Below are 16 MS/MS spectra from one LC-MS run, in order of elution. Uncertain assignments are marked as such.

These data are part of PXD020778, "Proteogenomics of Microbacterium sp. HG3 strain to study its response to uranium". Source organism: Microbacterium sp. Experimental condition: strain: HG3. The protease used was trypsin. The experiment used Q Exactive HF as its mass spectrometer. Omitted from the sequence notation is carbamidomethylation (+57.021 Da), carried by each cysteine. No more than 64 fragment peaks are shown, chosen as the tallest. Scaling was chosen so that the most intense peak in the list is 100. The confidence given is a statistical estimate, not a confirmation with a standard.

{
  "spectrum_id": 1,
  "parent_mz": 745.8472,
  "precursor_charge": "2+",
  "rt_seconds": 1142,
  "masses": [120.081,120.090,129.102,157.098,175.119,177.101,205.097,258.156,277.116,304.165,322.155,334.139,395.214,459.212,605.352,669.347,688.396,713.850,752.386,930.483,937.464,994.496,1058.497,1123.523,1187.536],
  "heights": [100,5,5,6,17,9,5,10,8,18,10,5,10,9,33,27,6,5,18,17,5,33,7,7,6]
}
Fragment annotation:
y1 +R: 175.119
y2 +M(ox): 322.155
y3 +H: 459.212
y5 +PL: 669.347
y9: 1058.497
y10 +E: 1187.536
b2 +VG: 157.098
b3 +F: 304.165
y2-CH4SO: 258.156
y3-CH4SO: 395.214
y5-CH4SO: 605.352
y6-CH4SO: 752.386
y8-CH4SO: 937.464
a2: 129.102
parent-CH4SO++: 713.850
internal GF-CO: 177.101
internal GF: 205.097
internal FE: 277.116
internal GFE: 334.139
immonium F: 120.081
ID: VGFEGGQM(ox)PLHM(ox)R, probability 99%
Modifications: oxidation on M8 and oxidation on M12
Precursor neutral mass: 1489.680 Da

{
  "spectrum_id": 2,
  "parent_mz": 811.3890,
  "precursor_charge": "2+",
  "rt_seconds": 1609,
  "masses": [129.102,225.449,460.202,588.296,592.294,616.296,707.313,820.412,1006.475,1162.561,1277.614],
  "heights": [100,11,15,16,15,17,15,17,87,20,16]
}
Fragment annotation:
y5: 592.294
y6 +D: 707.313
y7 +I: 820.412
y8 +W: 1006.475
y10 +GV: 1162.561
y11 +D: 1277.614
b4: 460.202
b6 +GV: 616.296
y1-H2O: 129.102
a6: 588.296
ID: TDKDGVWIDSQTEK, probability 90%
Modifications: none
Precursor neutral mass: 1620.763 Da

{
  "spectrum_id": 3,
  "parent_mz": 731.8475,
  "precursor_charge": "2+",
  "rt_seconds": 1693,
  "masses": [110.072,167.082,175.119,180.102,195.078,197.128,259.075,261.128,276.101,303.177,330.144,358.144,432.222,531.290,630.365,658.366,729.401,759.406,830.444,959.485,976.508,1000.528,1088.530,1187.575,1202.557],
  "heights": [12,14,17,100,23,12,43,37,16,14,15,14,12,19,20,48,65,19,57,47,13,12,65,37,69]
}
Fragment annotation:
y1 +R: 175.119
y3 +GA: 303.177
y4 +E: 432.222
y5 +V: 531.290
y6 +V: 630.365
y7 +E: 759.406
y8 +A: 830.444
y9 +E: 959.485
y10 +E: 1088.530
y11 +V: 1187.575
b2 +QM(ox): 276.101
b2-NH3: 259.075
b3-NH3: 358.144
ID: QM(ox)VEEAEVVEGAR, probability 99%
Modifications: oxidation on M2
Precursor neutral mass: 1461.680 Da

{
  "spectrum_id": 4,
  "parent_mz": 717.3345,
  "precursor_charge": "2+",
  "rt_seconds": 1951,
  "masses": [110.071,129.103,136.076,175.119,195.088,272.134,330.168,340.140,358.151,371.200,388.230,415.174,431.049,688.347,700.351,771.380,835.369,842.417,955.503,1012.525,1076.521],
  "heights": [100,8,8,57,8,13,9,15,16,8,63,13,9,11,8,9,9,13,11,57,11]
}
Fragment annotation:
y1 +R: 175.119
y5: 688.347
y6 +M(ox): 835.369
y9 +GLA: 1076.521
b3 +GYH: 358.151
b4 +G: 415.174
y6-CH4SO: 771.380
y7-CH4SO: 842.417
y8-CH4SO: 955.503
y9-CH4SO: 1012.525
b3-H2O: 340.140
internal HG: 195.088
immonium H: 110.071
immonium Y: 136.076
ID: GYHGLAM(ox)PTWER, probability 90%
Modifications: oxidation on M7
Precursor neutral mass: 1432.654 Da

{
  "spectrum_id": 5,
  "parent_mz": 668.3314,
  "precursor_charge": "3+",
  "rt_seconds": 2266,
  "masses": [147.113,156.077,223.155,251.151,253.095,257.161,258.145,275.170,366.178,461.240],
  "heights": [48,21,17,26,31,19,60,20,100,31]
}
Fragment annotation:
y1 +K: 147.113
y2 +Q: 275.170
y4 +GE: 461.240
b3 +LDH: 366.178
y2-H2O: 257.161
y2-NH3: 258.145
internal HL-CO: 223.155
internal HL: 251.151
internal DH: 253.095
ID: LDHLADRTFGTLSDGEQK, probability 60%
Precursor neutral mass: 2001.972 Da

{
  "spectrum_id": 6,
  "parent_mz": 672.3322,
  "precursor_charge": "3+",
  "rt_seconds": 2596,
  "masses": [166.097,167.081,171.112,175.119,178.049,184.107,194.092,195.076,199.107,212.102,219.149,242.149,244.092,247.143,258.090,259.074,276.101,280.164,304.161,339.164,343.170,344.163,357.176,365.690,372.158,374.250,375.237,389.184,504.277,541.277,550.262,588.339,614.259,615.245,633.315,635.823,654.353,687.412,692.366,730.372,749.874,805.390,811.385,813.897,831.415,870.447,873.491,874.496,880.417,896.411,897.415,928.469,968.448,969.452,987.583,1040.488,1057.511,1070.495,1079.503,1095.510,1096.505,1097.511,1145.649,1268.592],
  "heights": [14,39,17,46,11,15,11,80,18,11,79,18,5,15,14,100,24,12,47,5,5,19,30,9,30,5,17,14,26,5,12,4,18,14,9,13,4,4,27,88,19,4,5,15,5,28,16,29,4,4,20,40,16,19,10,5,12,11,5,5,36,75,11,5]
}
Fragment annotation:
y1 +R: 175.119
y3 +LS: 375.237
y4 +E: 504.277
y5 +E: 633.315
y6 +P: 730.372
y6++: 365.690
y7 +T: 831.415
y8 +P: 928.469
y9 +E: 1057.511
y11++ +GR: 635.823
y12++ +L: 692.366
y13++ +D: 749.874
y14++ +Q: 813.897
y15++ +L: 870.447
b2 +QM(ox): 276.101
b3 +L: 389.184
y6-NH3++: 357.176
y9-NH3: 1040.488
y14-NH3++: 805.390
b2-CH4SO: 212.102
b2-H2O: 258.090
b2-NH3: 259.074
b3-NH3: 372.158
b5-H2O: 614.259
b5-NH3: 615.245
b9-NH3: 1070.495
b11-NH3: 1268.592
internal LG: 171.112
internal PT: 199.107
internal LQ: 242.149
internal QD: 244.092
internal GRE: 343.170
ID: QM(ox)LQDLGREPTPEELSR, probability 99%
Modifications: oxidation on M2
Precursor neutral mass: 2013.975 Da

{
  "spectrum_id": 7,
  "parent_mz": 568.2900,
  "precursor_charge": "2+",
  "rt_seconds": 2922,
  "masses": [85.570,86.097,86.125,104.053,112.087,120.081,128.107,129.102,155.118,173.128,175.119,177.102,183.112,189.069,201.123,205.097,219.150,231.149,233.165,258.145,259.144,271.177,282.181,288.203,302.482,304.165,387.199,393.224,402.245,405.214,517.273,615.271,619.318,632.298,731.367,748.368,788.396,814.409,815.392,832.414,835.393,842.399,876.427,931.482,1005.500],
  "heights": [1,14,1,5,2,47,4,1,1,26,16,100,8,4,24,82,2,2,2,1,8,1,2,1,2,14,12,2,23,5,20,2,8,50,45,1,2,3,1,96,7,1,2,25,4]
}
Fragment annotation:
y1 +R: 175.119
y2 +L: 288.203
y3 +N: 402.245
y4 +D: 517.273
y5 +D: 632.298
y6 +V: 731.367
y7 +T: 832.414
y8 +V: 931.482
b2 +GF: 205.097
b3 +V: 304.165
b4 +T: 405.214
y2-NH3: 271.177
y5-NH3: 615.271
y7-H2O: 814.409
y7-NH3: 815.392
b4-H2O: 387.199
a2: 177.102
internal VT-CO: 173.128
internal VT-H2O: 183.112
internal VT: 201.123
immonium L/I: 86.097
immonium R-NH3: 112.087
immonium F: 120.081
ID: GFVTVDDNLR, probability 99%
Modifications: none
Precursor neutral mass: 1134.565 Da
Looks chimeric with: MGLSEPEAFR [z=2] - b2 189.069, y3 393.224, y5 619.318, y7 835.393, y9 1005.500

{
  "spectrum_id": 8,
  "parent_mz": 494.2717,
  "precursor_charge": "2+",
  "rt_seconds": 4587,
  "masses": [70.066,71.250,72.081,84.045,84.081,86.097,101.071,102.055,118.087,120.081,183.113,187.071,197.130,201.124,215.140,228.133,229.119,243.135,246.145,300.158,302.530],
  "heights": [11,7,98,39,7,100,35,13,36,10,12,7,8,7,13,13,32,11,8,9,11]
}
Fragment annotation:
y1 +V: 118.087
y2 +Q: 246.145
b2 +LT: 215.140
y2-H2O: 228.133
y2-NH3: 229.119
b2-H2O: 197.130
internal TV-H2O: 183.113
internal GE: 187.071
internal TV: 201.124
internal EL: 243.135
internal GEL: 300.158
immonium V: 72.081
immonium E-H2O: 84.045
immonium L/I: 86.097
immonium Q: 101.071
immonium E: 102.055
ID: LTVGELEQV, probability 90%
Modifications: none
Precursor neutral mass: 986.529 Da

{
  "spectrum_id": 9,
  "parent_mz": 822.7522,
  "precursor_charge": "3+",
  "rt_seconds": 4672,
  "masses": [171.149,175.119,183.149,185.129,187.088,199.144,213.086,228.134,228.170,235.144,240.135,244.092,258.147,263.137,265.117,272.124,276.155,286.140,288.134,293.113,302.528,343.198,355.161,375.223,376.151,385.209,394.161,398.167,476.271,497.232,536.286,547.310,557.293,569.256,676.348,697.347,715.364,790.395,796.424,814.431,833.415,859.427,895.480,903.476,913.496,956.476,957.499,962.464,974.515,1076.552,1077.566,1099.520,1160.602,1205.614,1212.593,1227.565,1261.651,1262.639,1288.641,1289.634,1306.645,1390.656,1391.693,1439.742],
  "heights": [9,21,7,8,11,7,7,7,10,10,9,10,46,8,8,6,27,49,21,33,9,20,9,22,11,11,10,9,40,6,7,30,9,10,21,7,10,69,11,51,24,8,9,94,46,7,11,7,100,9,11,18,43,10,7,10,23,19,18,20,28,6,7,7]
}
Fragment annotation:
y2 +EK: 276.155
y3 +V: 375.223
y4 +T: 476.271
y5 +A: 547.310
y6 +E: 676.348
y7 +N: 790.395
y8 +L: 903.476
y9 +A: 974.515
y10 +W: 1160.602
y11 +T: 1261.651
b2 +VK: 228.170
b3 +D: 343.198
b5 +VD: 557.293
b7 +GT: 715.364
b8 +V: 814.431
b9 +V: 913.496
b10 +Y: 1076.552
b11 +E: 1205.614
b12 +T: 1306.645
y2-H2O: 258.147
y9-NH3: 957.499
b7-H2O: 697.347
b8-H2O: 796.424
b9-H2O: 895.480
b12-H2O: 1288.641
b12-NH3: 1289.634
internal VV-CO: 171.149
internal AL: 185.129
internal VV: 199.144
internal LN: 228.134
internal VY-CO: 235.144
internal NE: 244.092
internal VY: 263.137
internal YE-CO: 265.117
internal VDG: 272.124
internal TW: 288.134
internal YE: 293.113
internal YET-H2O: 376.151
internal YET: 394.161
ID: VKDVDGTVVYETWALNEATVEK, probability 99%
Modifications: none
Precursor neutral mass: 2465.235 Da

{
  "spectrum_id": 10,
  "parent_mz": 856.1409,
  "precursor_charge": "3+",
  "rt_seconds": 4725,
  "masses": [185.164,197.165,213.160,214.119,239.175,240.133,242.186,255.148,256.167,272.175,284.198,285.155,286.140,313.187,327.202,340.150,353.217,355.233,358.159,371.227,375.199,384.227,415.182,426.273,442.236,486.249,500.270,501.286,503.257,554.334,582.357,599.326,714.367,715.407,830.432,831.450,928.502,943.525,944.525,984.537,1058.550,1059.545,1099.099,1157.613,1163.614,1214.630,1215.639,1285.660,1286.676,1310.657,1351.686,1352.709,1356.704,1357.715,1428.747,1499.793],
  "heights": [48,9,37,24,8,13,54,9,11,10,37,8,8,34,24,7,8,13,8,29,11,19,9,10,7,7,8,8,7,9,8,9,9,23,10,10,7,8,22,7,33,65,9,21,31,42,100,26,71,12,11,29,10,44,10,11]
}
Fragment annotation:
y8++: 501.286
y17++: 984.537
b2 +LK: 242.186
b3 +E: 371.227
b4 +E: 500.270
b6 +VD: 714.367
b8 +TL: 928.502
y11-NH3: 1310.657
b3-H2O: 353.217
ID: LKEEVDTLIVVPNDRLLEISDR, probability 90%
Modifications: none
Precursor neutral mass: 2565.401 Da
Looks chimeric with: VIAAAAGVDIDVLQAER [z=2] - b2 213.160, b3 284.198, b4 355.233, y3 375.199, b5 426.273, y4 503.257, y6 715.407, y7 830.432, y8 943.525, y9 1058.550, y10 1157.613, y11 1214.630, y13 1356.704

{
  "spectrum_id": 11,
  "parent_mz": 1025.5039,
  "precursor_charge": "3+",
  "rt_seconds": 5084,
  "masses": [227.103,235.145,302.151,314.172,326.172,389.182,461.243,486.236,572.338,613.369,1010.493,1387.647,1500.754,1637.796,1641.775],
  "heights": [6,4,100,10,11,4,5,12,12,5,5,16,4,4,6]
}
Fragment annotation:
y2 +PW: 302.151
y3 +S: 389.182
y4 +P: 486.236
b13: 1387.647
b15 +IH: 1637.796
a2: 235.145
internal EP: 227.103
internal DPI: 326.172
ID: VYDPIVRGEAGDDIHGVFLKDYEPSPW, probability 60%
Precursor neutral mass: 3073.490 Da
Looks chimeric with: AIEFVPEVVNGYNPDVTTYDYDPEKAK [z=3] - b3 314.172, b4 461.243, y5 572.338, y14 1641.775

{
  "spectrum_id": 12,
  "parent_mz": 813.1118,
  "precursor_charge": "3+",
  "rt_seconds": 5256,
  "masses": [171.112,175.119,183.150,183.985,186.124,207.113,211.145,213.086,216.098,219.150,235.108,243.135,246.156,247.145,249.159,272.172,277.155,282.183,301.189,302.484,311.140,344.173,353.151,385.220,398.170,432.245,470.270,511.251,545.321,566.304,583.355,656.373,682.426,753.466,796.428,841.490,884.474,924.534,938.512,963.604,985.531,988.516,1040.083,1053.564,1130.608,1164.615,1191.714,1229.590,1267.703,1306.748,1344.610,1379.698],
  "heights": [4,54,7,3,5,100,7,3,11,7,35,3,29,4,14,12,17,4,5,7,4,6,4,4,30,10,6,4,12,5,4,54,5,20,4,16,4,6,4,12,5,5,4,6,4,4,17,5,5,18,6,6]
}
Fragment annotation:
y1 +R: 175.119
y4 +ALW: 545.321
y9++: 566.304
b4: 470.270
b5 +L: 583.355
b6 +V: 682.426
b7 +A: 753.466
b9 +PL: 963.604
b11 +ID: 1191.714
b12 +D: 1306.748
y2-NH3: 344.173
y7-NH3: 884.474
y8-NH3: 985.531
y10-NH3: 1229.590
y11-NH3: 1344.610
b17-NH3++: 938.512
internal APL: 282.183
ID: RLAELVAPLIDDETAREALWR, probability 90%
Modifications: none
Precursor neutral mass: 2436.314 Da

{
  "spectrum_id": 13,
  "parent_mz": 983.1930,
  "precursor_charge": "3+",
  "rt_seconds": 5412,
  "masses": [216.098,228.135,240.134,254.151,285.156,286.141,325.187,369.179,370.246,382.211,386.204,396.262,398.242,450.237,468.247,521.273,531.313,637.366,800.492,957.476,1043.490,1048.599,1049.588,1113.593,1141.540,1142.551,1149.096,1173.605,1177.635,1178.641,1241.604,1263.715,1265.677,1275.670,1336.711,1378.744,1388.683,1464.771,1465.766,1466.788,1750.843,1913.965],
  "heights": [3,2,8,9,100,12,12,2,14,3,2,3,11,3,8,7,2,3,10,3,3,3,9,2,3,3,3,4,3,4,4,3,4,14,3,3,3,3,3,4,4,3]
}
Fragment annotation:
y4: 531.313
y6 +LR: 800.492
y9 +EED: 1173.605
y16: 1913.965
y16++: 957.476
y19++ +VNV: 1113.593
y20++ +A: 1149.096
y23++ +PGV: 1275.670
b3 +GIN: 285.156
b4 +L: 398.242
b26-NH3++: 1378.744
a4: 370.246
internal IN: 228.135
internal PGV: 254.151
internal NLP: 325.187
internal NLPG: 382.211
ID: GINLPGVAVNVPALSEKDEEDLRWGLR, probability 90%
Modifications: none
Precursor neutral mass: 2946.557 Da

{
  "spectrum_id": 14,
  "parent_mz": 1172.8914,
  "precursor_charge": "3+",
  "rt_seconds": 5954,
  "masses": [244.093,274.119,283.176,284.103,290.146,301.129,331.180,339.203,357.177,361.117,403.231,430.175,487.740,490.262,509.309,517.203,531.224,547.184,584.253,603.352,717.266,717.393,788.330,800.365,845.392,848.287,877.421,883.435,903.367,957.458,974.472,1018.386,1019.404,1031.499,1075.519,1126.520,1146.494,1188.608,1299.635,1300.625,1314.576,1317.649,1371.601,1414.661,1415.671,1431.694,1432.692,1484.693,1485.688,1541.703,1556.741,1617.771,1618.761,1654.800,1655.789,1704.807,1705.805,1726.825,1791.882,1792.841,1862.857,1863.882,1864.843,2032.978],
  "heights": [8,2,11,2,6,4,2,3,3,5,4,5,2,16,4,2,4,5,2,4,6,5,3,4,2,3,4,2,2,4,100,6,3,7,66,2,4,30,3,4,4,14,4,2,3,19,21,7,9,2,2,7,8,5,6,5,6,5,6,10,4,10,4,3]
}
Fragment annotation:
y2 +DR: 290.146
y3 +L: 403.231
y4 +S: 490.262
y5 +L: 603.352
y6 +N: 717.393
y7 +C: 877.421
y8 +P: 974.472
y8++: 487.740
y9 +T: 1075.519
y10 +I: 1188.608
y11 +E: 1317.649
y12 +N: 1431.694
y13 +W: 1617.771
y14 +S: 1704.807
y16 +AS: 1862.857
y18 +GI: 2032.978
b6: 531.224
b9 +ADW: 903.367
b10 +D: 1018.386
b11 +K: 1146.494
b13 +PQ: 1371.601
b14 +I: 1484.693
b15 +G: 1541.703
b16 +I: 1654.800
y8-NH3: 957.458
y11-H2O: 1299.635
y11-NH3: 1300.625
y12-NH3: 1414.661
b7-H2O: 584.253
internal NE: 244.093
internal SW: 274.119
internal WN: 301.129
internal PQI: 339.203
internal NEI: 357.177
internal GMGD: 361.117
internal WNE: 430.175
internal PQIGI: 509.309
internal SWNE: 517.203
y12-NH3 isotope: 1415.671
y12 isotope: 1432.692
b14 isotope: 1485.688
y13 isotope: 1618.761
y14 isotope: 1705.805
ID: AVGMGDADWDKPQIGIASSWNEITPCNLSLDR, probability 99%
Modifications: only the fixed ones
Precursor neutral mass: 3515.652 Da

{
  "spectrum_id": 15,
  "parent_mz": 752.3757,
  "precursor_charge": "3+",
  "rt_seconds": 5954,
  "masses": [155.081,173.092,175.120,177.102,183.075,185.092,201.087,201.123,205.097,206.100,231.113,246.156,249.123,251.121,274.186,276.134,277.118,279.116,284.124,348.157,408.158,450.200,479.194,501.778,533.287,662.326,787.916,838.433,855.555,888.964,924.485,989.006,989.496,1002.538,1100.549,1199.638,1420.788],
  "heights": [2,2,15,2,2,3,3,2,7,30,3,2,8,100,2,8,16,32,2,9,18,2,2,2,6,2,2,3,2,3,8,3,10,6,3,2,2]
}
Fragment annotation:
y1 +R: 175.120
y2 +A: 246.156
y4 +TW: 533.287
y5 +E: 662.326
y8 +ALR: 1002.538
y8++: 501.778
y14++: 787.916
y15++ +T: 838.433
y16++ +T: 888.964
y17++ +A: 924.485
y18++ +E: 989.006
b2 +MF: 279.116
b3 +E: 408.158
b4 +A: 479.194
y9-NH3: 1100.549
a2: 251.121
internal AT-H2O: 155.081
internal AT: 173.092
internal EA-H2O: 183.075
internal EA: 201.087
internal FE-CO: 249.123
internal FE: 277.118
internal FEA: 348.157
ID: MFEATTTSGLVDALRETWAR, probability 99%
Modifications: none
Precursor neutral mass: 2254.105 Da

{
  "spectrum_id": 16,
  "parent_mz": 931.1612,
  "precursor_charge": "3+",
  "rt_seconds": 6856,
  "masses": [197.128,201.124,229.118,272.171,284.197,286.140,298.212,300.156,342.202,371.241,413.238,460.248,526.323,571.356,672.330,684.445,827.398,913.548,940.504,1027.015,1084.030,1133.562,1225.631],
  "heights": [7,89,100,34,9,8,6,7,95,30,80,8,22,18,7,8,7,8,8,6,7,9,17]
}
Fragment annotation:
y4: 460.248
y7 +THE: 827.398
y19++: 1084.030
y20++ +V: 1133.562
y22++ +AL: 1225.631
b2 +DL: 229.118
b3 +L: 342.202
b4 +A: 413.238
b5 +L: 526.323
y5-H2O++: 286.140
a2: 201.124
internal ALV: 284.197
internal LLA: 298.212
internal GEL: 300.156
ID: DLLALVDVEEGELGRELITHEAVDR, probability 90%
Modifications: none
Precursor neutral mass: 2790.462 Da